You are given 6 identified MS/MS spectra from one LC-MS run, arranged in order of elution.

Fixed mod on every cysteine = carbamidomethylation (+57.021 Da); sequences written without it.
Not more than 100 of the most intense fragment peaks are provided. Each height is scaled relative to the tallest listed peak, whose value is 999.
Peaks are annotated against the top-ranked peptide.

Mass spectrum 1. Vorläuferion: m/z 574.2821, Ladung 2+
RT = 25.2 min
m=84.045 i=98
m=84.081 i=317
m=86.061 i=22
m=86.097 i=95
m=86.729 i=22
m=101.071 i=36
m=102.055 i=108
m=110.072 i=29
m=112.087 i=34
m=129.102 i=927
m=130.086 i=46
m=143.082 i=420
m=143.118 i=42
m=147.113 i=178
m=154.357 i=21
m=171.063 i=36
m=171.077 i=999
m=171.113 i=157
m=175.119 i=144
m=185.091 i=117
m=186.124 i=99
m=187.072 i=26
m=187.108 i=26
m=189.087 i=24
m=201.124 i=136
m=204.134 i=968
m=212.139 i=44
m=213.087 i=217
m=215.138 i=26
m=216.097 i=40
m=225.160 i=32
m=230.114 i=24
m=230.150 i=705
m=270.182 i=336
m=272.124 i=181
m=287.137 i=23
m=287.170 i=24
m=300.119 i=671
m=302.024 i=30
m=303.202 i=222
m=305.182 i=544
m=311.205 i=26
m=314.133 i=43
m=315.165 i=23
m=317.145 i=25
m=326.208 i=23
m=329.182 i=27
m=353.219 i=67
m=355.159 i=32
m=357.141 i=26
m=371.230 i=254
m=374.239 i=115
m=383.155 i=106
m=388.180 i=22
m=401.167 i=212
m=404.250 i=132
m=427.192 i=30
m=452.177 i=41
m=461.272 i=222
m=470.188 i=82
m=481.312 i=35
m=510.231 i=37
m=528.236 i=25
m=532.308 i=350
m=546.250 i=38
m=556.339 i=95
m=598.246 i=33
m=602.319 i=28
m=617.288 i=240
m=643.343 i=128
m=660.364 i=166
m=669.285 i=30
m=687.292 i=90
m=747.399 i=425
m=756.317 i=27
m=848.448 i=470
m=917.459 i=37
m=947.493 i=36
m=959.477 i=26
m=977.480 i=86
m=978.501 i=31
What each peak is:
m/z 171.077: b2+
m/z 204.134: y2+
m/z 129.102: y1-H2O+
m/z 300.119: b3+
m/z 848.448: y9+
m/z 747.399: y8+
m/z 143.082: a2+
m/z 532.308: y6+
m/z 84.081: immonium K-NH3
m/z 461.272: y5+
m/z 303.202: y3+
m/z 401.167: b4+
m/z 272.124: a3+
m/z 147.113: y1+
m/z 660.364: y7+
m/z 171.113: internal AV
m/z 643.343: y7-NH3+
m/z 374.239: y4+
m/z 102.055: immonium E
m/z 383.155: b4-H2O+
m/z 186.124: y2-H2O+
m/z 84.045: immonium E-H2O
m/z 687.292: b7+
m/z 977.480: y10+
m/z 470.188: b5-H2O+
m/z 130.086: y1-NH3+
m/z 143.118: internal AV-CO
m/z 216.097: internal SQ
m/z 101.071: immonium Q
m/z 598.246: b6-H2O+
m/z 669.285: b7-H2O+
m/z 756.317: b8-H2O+
m/z 329.182: internal ASAV
m/z 187.108: y2-NH3+
m/z 959.477: y10-H2O+
m/z 187.072: internal GE
m/z 317.145: internal TSQ
m/z 230.114: internal ASA
m/z 189.087: internal TS
m/z 315.165: internal SAVG
m/z 287.137: internal SQA
m/z 388.180: internal TSQA
m/z 86.061: a1+
Possible sequences:
1) (+26.02)-SGETSQASAVGK, 85%
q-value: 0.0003 | Order not fixed by the main ion series: S1-G2

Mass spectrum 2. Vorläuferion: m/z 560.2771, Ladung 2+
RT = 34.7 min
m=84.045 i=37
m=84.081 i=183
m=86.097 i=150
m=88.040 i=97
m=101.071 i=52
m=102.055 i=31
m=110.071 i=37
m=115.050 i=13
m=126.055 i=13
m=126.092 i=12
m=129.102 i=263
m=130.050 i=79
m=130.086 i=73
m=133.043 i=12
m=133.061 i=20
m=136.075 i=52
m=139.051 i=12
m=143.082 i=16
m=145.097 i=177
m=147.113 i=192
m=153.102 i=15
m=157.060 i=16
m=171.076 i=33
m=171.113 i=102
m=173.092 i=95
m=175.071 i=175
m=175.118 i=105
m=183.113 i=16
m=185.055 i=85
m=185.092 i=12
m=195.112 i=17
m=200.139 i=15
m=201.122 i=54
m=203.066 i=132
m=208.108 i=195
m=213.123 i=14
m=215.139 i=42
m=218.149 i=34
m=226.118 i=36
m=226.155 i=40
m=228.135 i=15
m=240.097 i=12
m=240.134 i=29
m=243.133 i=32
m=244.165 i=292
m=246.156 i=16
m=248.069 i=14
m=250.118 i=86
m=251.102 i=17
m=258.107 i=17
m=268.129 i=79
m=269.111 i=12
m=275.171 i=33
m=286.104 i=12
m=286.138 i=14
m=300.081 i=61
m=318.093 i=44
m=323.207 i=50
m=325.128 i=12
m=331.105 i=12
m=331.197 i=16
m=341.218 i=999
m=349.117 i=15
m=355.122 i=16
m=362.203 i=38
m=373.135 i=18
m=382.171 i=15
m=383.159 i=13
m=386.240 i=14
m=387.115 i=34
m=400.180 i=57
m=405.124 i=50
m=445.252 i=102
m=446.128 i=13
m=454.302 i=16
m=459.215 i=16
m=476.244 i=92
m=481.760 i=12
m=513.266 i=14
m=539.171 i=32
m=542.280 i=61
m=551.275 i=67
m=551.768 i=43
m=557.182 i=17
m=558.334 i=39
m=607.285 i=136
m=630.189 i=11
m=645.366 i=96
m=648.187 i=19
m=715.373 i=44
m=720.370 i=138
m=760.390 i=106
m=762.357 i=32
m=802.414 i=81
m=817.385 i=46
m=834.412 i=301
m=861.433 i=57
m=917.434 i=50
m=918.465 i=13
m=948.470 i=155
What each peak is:
m/z 834.412: y8+
m/z 129.102: y1-H2O+
m/z 147.113: y1+
m/z 84.081: immonium K-NH3
m/z 86.097: immonium L/I
m/z 720.370: y7+
m/z 607.285: y6+
m/z 88.040: immonium D
m/z 476.244: y5+
m/z 130.050: a1+
m/z 268.129: b2-H2O+
m/z 130.086: y1-NH3+
m/z 551.275: parent-H2O++
m/z 400.180: b3+
m/z 201.122: y2-NH3+
m/z 817.385: y8-NH3+
m/z 551.768: parent-NH3++
m/z 362.203: y4+
m/z 218.149: y2+
m/z 275.171: y3+
m/z 459.215: y5-NH3+
m/z 200.139: y2-H2O+
m/z 382.171: b3-H2O+
m/z 286.138: b2+
m/z 513.266: b4+
m/z 383.159: b3-NH3+
m/z 481.760: y9++
m/z 269.111: b2-NH3+
Possible sequences:
1) (+42.01)-DKNLMNSGAK, 90%
Chemical formula: C45H78N14O17S | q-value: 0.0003 | Order not fixed by the main ion series: none

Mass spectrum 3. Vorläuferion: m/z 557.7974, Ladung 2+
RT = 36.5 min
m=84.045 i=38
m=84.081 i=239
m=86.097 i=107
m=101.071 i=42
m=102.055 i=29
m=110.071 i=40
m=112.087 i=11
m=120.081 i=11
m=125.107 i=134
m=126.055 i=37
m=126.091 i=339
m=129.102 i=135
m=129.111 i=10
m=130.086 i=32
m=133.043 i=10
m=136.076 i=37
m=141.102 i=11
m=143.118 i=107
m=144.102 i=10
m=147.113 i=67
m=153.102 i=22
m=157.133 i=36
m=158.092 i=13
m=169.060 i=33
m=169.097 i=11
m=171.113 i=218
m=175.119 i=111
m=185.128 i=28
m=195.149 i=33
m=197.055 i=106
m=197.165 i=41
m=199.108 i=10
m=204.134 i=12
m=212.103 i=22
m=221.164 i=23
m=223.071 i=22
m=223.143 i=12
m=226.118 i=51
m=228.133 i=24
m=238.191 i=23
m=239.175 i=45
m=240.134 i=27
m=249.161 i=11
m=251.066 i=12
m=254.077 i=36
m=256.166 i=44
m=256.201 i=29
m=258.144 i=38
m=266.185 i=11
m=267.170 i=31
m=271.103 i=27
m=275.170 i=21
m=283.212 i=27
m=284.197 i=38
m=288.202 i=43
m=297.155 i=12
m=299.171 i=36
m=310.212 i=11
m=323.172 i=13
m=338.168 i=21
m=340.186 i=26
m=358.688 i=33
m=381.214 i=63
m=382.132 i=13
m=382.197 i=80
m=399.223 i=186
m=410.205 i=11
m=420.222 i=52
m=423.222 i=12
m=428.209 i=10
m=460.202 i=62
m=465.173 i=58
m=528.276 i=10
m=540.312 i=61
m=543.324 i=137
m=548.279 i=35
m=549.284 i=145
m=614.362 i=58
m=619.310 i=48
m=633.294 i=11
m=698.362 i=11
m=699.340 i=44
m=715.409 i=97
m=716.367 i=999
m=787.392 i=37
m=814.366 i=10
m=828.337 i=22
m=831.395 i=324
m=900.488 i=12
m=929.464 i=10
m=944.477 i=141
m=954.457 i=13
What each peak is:
m/z 716.367: y7+
m/z 831.395: y8+
m/z 84.081: immonium K-NH3
m/z 171.113: b1+
m/z 399.223: b3+
m/z 549.284: parent-NH3++
m/z 944.477: y9+
m/z 175.119: y1+
m/z 143.118: a1+
m/z 86.097: immonium L/I
m/z 382.197: b3-NH3+
m/z 381.214: b3-H2O+
m/z 420.222: y4+
m/z 619.310: y6+
m/z 699.340: y7-NH3+
m/z 101.071: immonium Q
m/z 84.045: immonium Q-NH3
m/z 284.197: b2+
m/z 548.279: y5+
m/z 358.688: y7++
m/z 267.170: b2-NH3+
m/z 256.201: a2+
m/z 158.092: y1-NH3+
m/z 297.155: internal PAQ
m/z 266.185: b2-H2O+
m/z 112.087: immonium R-NH3
m/z 169.097: internal PA
m/z 698.362: y7-H2O+
m/z 141.102: internal PA-CO
m/z 814.366: y8-NH3+
Possible sequences:
1) (+42.01)-KLDPAQSASR, 90%
Chemical formula: C46H79N15O17 | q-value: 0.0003 | Order not fixed by the main ion series: S7-S9

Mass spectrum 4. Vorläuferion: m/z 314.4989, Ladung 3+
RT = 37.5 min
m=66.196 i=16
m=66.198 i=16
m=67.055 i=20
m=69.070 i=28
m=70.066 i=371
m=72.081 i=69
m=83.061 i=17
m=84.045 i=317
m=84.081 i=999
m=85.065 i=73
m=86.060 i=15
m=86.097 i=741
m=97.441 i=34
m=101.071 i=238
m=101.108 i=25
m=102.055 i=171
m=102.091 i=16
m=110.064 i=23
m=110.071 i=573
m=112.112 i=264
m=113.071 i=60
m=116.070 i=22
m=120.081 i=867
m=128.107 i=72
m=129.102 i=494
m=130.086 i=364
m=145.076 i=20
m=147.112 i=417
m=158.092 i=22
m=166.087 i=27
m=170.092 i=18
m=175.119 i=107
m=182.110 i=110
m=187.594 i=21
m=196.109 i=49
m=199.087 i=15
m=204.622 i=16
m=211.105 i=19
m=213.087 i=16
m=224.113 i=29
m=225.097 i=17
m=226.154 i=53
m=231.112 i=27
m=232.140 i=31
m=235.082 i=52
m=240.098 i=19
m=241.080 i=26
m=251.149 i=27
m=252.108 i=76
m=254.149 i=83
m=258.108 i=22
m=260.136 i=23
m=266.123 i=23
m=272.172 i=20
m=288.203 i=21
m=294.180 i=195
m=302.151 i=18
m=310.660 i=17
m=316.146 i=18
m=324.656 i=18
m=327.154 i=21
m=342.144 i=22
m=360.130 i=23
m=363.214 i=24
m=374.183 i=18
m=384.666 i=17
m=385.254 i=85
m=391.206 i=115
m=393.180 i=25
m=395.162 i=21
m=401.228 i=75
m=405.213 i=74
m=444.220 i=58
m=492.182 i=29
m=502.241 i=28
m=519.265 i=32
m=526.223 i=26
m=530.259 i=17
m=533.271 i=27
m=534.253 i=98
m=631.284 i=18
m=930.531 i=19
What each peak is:
m/z 84.081: immonium K-NH3
m/z 120.081: immonium F
m/z 86.097: immonium L/I
m/z 110.071: immonium H
m/z 129.102: y1-H2O+
m/z 147.112: y1+
m/z 130.086: y1-NH3+
m/z 84.045: immonium E-H2O
m/z 112.112: a1+
m/z 101.071: immonium Q
m/z 294.180: y2+
m/z 102.055: immonium E
m/z 391.206: b3+
m/z 534.253: y4-NH3+
m/z 254.149: b2+
m/z 252.108: internal NH
m/z 405.213: y3-H2O+
m/z 226.154: a2+
m/z 196.109: b3++
m/z 519.265: b4+
m/z 224.113: internal NH-CO
m/z 502.241: b4-NH3+
m/z 533.271: y4-H2O+
m/z 101.108: immonium K
m/z 393.180: y6-NH3++
m/z 363.214: a3+
m/z 266.123: internal HQ
m/z 260.136: b4++
m/z 258.108: internal QE
m/z 187.594: b3-NH3++
m/z 395.162: internal HQE
m/z 240.098: internal QE-H2O
m/z 316.146: b5-NH3++
m/z 631.284: b5-NH3+
m/z 374.183: b3-NH3+
m/z 324.656: b5++
Possible sequences:
1) (+26.02)-LNHQEFK, 85%
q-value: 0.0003 | Order not fixed by the main ion series: L1-N2

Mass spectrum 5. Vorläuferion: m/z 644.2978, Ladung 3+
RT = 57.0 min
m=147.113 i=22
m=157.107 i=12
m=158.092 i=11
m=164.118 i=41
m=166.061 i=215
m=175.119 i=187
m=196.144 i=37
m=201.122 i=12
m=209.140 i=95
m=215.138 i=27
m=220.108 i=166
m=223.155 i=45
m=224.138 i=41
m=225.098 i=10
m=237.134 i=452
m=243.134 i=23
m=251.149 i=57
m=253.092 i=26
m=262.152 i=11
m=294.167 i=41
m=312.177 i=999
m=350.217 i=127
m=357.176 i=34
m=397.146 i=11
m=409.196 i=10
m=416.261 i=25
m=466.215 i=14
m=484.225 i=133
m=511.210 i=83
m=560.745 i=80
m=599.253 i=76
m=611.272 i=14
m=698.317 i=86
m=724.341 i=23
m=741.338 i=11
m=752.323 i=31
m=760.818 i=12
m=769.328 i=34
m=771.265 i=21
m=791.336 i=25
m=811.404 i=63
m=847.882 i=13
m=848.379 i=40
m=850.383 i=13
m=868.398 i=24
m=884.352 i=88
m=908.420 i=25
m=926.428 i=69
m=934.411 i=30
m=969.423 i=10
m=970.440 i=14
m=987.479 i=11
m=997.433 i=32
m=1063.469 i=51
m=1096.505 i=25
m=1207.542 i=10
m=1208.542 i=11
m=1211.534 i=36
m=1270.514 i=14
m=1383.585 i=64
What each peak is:
m/z 312.177: y2+
m/z 237.134: b2+
m/z 175.119: y1+
m/z 484.225: y4+
m/z 350.217: b3+
m/z 209.140: a2+
m/z 698.317: y6+
m/z 560.745: b10++
m/z 599.253: y5+
m/z 926.428: y8+
m/z 811.404: y7+
m/z 251.149: internal HL
m/z 223.155: internal HL-CO
m/z 294.167: y2-H2O+
m/z 357.176: internal LEN
m/z 215.138: internal LE-CO
m/z 253.092: internal HD
m/z 908.420: y8-H2O+
m/z 791.336: y14++
m/z 868.398: b8+
m/z 243.134: internal LE
m/z 724.341: b6+
m/z 611.272: y16+++
m/z 466.215: y4-H2O+
m/z 847.882: y15++
m/z 850.383: b8-H2O+
m/z 157.107: y1-H2O+
m/z 1208.542: y11+ M+1
m/z 158.092: y1-NH3+
m/z 397.146: internal GSHD
m/z 409.196: y3-H2O+
m/z 1207.542: y11+
m/z 225.098: internal SH
Possible sequences:
1) VHLENMGSHDIVDGN(+0.98)HR, 99%
Chemical formula: C79H123N27O28S | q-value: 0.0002 | Order not fixed by the main ion series: E4-M6, G7-S8, G14-N15

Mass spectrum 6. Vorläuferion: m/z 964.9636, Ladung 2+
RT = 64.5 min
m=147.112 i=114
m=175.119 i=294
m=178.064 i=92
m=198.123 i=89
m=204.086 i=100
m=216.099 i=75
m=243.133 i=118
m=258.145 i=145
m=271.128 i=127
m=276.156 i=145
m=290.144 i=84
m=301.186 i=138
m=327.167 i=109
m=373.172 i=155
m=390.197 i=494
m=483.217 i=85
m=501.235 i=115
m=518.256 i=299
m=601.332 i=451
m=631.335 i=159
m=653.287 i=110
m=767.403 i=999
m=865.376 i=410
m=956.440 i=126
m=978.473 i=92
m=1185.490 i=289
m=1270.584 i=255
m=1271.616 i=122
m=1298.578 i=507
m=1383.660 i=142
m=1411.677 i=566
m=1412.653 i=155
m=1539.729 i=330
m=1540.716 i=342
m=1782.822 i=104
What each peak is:
m/z 1411.677: b11+
m/z 1298.578: b10+
m/z 390.197: y3+
m/z 1539.729: b12+
m/z 518.256: y4+
m/z 1185.490: b9+
m/z 1270.584: a10+
m/z 631.335: y5+
m/z 373.172: y3-NH3+
m/z 258.145: y2-H2O+
m/z 276.156: y2+
m/z 1383.660: y11-NH3+
m/z 271.128: b2+
m/z 956.440: parent-NH3++
m/z 243.133: a2+
m/z 501.235: y4-NH3+
m/z 147.112: y1+
m/z 1782.822: b14+
Possible sequences:
1) (+42.01)-VEEEEERNQILQNEK, 85%
Chemical formula: C79H129N23O33 | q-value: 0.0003 | Order not fixed by the main ion series: V1-E2, E3-Q9

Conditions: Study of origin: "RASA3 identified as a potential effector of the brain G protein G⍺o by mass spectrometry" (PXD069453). organism=Mus musculus. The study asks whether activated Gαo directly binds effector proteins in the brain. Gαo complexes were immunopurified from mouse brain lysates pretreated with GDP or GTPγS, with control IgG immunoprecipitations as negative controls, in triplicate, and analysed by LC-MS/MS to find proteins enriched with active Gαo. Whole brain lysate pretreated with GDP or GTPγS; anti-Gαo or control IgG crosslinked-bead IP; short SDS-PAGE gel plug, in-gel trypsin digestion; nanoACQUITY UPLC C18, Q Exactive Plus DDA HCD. The sample: material: whole brain lysate immunoprecipitate; treatment: control IgG IP; extract: gel plug in-gel tryptic digest. The peptides come from proteins digested with trypsin. Spectra from Q Exactive Plus.